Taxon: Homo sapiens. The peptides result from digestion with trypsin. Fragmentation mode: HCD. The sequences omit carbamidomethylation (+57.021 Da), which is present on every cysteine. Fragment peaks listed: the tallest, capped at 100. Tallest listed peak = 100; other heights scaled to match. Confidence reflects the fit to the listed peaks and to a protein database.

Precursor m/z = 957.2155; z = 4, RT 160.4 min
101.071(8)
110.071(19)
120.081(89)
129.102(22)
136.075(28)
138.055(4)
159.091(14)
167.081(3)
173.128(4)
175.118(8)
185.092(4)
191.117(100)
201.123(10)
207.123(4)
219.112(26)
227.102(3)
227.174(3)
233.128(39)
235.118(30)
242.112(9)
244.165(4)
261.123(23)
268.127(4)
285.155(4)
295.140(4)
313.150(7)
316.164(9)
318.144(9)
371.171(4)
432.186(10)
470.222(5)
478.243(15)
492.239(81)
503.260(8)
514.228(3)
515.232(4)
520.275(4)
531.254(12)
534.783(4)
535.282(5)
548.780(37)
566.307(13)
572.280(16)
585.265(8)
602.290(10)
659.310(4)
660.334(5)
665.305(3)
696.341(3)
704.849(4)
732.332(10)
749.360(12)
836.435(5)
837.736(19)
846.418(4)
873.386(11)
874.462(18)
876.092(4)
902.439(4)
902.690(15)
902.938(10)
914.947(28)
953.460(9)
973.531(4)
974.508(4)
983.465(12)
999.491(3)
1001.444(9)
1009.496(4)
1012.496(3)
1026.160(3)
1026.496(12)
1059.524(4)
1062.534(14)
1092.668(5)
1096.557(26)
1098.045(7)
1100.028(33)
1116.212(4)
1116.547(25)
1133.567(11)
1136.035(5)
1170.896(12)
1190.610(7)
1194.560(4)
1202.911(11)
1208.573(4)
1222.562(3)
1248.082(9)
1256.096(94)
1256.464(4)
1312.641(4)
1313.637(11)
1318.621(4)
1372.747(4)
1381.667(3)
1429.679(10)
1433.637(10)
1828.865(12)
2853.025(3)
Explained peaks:
175.118 → y1
572.280 → y4
873.386 → y6
1001.444 → y7
659.310 → y10 2+
1828.865 → y15
914.947 → y15 2+
1100.028 → y18 2+
1256.096 → y22 2+
837.736 → y22 3+
1312.641 → y23 2+
1429.679 → y25 2+
953.460 → y25 3+
1026.160 → y27 3+
1116.212 → y30 3+
1202.911 → y32 3+
902.439 → y32 4+
219.112 → b2
316.164 → b3
749.360 → b7
732.332 → b7-NH3
191.117 → a2
167.081 → internal PS-H2O
173.128 → internal SL-CO
185.092 → internal PS
201.123 → internal SL
207.123 → internal PH-CO
233.128 → internal PY-CO
235.118 → internal PH
242.112 → internal PGS
261.123 → internal PY
285.155 → internal NVA
313.150 → internal PGSA
318.144 → internal PYG
371.171 → internal PSW
432.186 → internal PYGN
531.254 → internal PYGNV
602.290 → internal PYGNVA
101.071 → imm(Q)
110.071 → imm(H)
120.081 → imm(F)
136.075 → imm(Y)
159.091 → imm(W)
902.690 → y32 4+ M+1
902.938 → y32 4+ M+2
1026.496 → y27 3+ M+1
1116.547 → y30 3+ M+1
Interpretation: AFPYGNVAFPHLPGSAPSWPSLVDTSKQWDYYAR picked at isotope +1
Conf.: 0.85
Modified residues: none
Monoisotopic mass: 3823.8423 Da
Source protein: Pre-mRNA 3'-end-processing factor FIP1 (FIP1L1, Q6UN15)
Species: Homo sapiens